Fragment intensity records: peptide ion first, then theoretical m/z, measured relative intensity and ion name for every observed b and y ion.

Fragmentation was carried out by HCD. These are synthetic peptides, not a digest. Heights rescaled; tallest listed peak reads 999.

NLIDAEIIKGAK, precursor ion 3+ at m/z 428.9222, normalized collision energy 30
138.09	20	y3 2+
147.11	138	y1
202.14	17	y4 2+
218.15	49	y2
228.13	335	b2
258.68	48	y5 2+
275.17	353	y3
315.22	115	y6 2+
341.22	80	b3
379.74	151	y7 2+
403.27	349	y4
415.26	458	y8 2+
472.77	999	y9 2+
516.35	532	y5
529.32	439	y10 2+
534.31	17	b10 2+
585.86	36	y11 2+
629.43	513	y6
758.48	373	y7
829.51	468	y8
944.54	582	y9
1067.61	50	b10

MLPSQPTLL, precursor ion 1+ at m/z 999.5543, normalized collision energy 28
245.13	81	b2
245.19	71	y2
342.18	23	b3
346.23	22	y3
429.22	20	b4
443.29	999	y4
557.28	206	b5
571.34	107	y5
654.33	33	b6
755.43	963	y7
868.46	137	b8

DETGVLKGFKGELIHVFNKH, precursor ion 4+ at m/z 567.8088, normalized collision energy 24
156.08	686	y1
245.08	325	b2
322.68	46	y5 2+
346.12	61	b3
391.21	46	y6 2+
504.29	22	y8 2+
542.29	190	b15 3+
545.28	108	y4
575.32	52	b16 3+
589.67	66	y15 3+
597.32	33	y10 2+
622.70	34	y16 3+
641.70	385	y17 3+
644.35	82	y5
661.37	35	y11 2+
675.39	999	y18 3+
687.87	32	b13 2+
705.05	593	b19 3+
744.41	26	b14 2+
763.42	43	y13 2+
812.94	62	b15 2+
993.03	29	b18 2+

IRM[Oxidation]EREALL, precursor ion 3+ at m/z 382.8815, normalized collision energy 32
132.10	696	y1
245.19	23	y2
270.19	46	b2
351.69	157	b5 2+
416.21	999	b6 2+
451.73	982	b7 2+
508.27	207	b8 2+
546.27	20	b4
902.45	36	b7

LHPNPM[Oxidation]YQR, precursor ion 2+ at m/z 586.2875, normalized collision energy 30
175.12	10	y1
251.15	761	b2
348.20	7	b3
355.67	22	y5 2+
412.69	7	y6 2+
461.22	100	y7 2+
462.25	11	b4
466.24	4	y3
529.75	87	y8 2+
710.33	105	y5
824.37	27	y6
921.42	999	y7

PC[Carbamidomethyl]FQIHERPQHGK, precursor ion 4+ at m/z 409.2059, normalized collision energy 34
147.11	152	y1
204.13	405	y2
258.09	528	b2
283.66	16	y5 2+
330.17	114	y8 3+
341.19	216	y3
361.71	53	y6 2+
392.18	19	b6 2+
405.16	170	b3
426.23	332	y7 2+
431.88	42	b10 3+
459.58	71	y11 3+
477.56	30	b11 3+
494.76	999	y8 2+
496.57	37	b12 3+
512.92	183	y12 3+
533.22	281	b4
534.76	45	b8 2+
551.30	417	y9 2+
566.30	140	y5
615.33	311	y10 2+
646.30	54	b5
647.31	163	b10 2+
688.86	197	y11 2+
722.41	94	y6
851.45	147	y7
988.51	76	y8
1101.59	19	y9

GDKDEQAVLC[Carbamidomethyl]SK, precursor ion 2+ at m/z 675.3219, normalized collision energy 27
147.11	97	y1
173.06	22	b2
234.14	351	y2
301.15	68	b3
394.18	611	y3
416.18	334	b4
422.20	19	b8 2+
478.74	8	b9 2+
507.26	732	y4
525.25	22	y9 2+
545.22	240	b5
589.30	999	y10 2+
606.33	319	y5
646.81	110	y11 2+
673.28	196	b6
677.37	499	y6
744.32	163	b7
805.42	310	y7
843.38	317	b8
934.47	319	y8
956.47	215	b9
1049.49	567	y9
1116.50	113	b10
1177.59	21	y10
1203.53	50	b11

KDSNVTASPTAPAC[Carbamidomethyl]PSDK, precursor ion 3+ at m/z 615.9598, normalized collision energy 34
147.11	109	y1
244.13	51	b2
262.14	65	y2
323.16	34	b6 2+
331.16	37	b3
349.17	48	y3
387.68	599	y7 2+
402.20	55	b8 2+
423.19	43	y8 2+
445.20	54	b4
446.22	588	y4
450.72	15	b9 2+
501.25	12	b10 2+
522.24	67	y10 2+
544.27	154	b5
606.26	236	y5
645.32	81	b6
677.29	212	y6
716.36	245	b7
758.36	19	y15 2+
774.35	999	y7
803.39	362	b8
845.38	183	y8
946.43	78	y9
1001.49	42	b10
1043.48	85	y10
1072.53	40	b11